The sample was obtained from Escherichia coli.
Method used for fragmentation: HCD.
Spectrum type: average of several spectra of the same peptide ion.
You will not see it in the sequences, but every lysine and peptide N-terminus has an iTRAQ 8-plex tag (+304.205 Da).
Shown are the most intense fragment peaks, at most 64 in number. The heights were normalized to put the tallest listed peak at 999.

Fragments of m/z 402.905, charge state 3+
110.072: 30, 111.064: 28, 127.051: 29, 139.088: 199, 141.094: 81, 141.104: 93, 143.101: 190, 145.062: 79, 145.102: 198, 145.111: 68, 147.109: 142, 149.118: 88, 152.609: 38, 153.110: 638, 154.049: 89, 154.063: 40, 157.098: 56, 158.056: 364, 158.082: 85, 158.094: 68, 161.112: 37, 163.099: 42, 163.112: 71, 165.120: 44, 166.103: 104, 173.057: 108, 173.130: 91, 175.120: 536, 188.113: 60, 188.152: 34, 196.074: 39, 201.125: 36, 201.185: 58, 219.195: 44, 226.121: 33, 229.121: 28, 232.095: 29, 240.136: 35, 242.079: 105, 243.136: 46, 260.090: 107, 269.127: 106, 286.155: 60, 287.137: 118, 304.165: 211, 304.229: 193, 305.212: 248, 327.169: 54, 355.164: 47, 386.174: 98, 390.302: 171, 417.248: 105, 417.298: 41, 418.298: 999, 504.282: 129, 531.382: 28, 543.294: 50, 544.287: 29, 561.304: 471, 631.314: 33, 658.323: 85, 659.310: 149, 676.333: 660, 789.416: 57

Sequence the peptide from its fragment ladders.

The precursor sits at m/z 402.905 with charge 3+, so the neutral mass is 1205.693 Da.

Reading the y ions from the C-terminus, with water plus a proton (19.018) as the start:
y1 175.120: +156.102 = R
y2 304.165: +129.045 = E
y3 417.248: +113.083 = L/I
y4 504.282: +87.034 = S
y5 561.304: +57.022 = G
y6 676.333: +115.029 = a mass that would fit D
y7 789.416: +113.083 = L/I
From the last y ion to the intact peptide (MH+): 417.28 = L/I with the terminal +304.21

From the N-terminus, the b series, with one proton (1.007) as its origin:
b1 418.298: +417.291 = L/I with the terminal +304.21
b2 531.382: +113.084 = L/I

That gives LL{115.029}GSLER; these steps do not settle the rest. Each L may be isoleucine.

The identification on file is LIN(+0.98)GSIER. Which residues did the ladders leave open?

N(+0.98) weighs 115.027, for the gap of 115.029.
Peptide mass: 1205.692 Da (calculated).

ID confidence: 99%
Identified fragments: 175.120 (y1); 304.165 (y2); 417.248 (y3); 504.282 (y4); 561.304 (y5); 676.333 (y6); 789.416 (y7); 418.298 (b1); 531.382 (b2); 158.094 (y1-NH3); 286.155 (y2-H2O); 287.137 (y2-NH3); 543.294 (y5-H2O); 658.323 (y6-H2O); 659.310 (y6-NH3); 390.302 (a1); 127.051 (internal GS-H2O); 145.062 (internal GS); 173.057 (internal N(+0.98)G); 173.130 (internal SI-CO); 201.125 (internal SI); 229.121 (internal IN(+0.98)); 242.079 (internal N(+0.98)GS-H2O); 243.136 (internal IE); 260.090 (internal N(+0.98)GS); 305.212 (tag ion)